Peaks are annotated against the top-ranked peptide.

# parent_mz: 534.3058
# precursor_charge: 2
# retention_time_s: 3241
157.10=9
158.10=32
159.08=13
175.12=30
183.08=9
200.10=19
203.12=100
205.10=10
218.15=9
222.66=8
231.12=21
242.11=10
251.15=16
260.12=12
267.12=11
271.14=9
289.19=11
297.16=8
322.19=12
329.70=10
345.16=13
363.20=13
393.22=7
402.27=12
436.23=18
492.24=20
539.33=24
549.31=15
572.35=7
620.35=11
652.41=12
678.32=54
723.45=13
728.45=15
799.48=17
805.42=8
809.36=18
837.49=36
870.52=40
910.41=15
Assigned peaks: y2 +AK 218.15, y3 +A 289.19, y4 +L 402.27, y5 +H 539.33, y6 +I 652.41, y7 +A 723.45, y8 +N 837.49, b2 +MV 231.12, b3 +N 345.16, a2 203.12, int(AIH) 322.19, int(HLAA) 393.22, int(NAIH) 436.23
Candidates, best first: {"MVNAIHLAAK": "99%"}
Modified residues: none
Precursor mass error: +1.2 ppm
Matched intensity: 40%
Bonds covered: 7 of 9
From protein: Peptidase T (pepT, Q5LLU1)
Neutral mass: 1066.597 Da
Looks chimeric with: SATMWESTR (2+, m/z 534.74): b2 159.08, y1 175.12, b3 260.12, y3 363.20, y4 492.24, y5 678.32, y6 809.36, y7 910.41

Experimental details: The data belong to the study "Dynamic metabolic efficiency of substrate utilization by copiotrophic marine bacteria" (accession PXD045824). Organisms in this study: Alteromonas macleodii and Ruegeria pomeroyi DSS-3. The sample: strain: DSS-3; material: cells; medium: glucose + acetate. Peptides were generated by digestion with trypsin. Acquisition instrument: Orbitrap Fusion.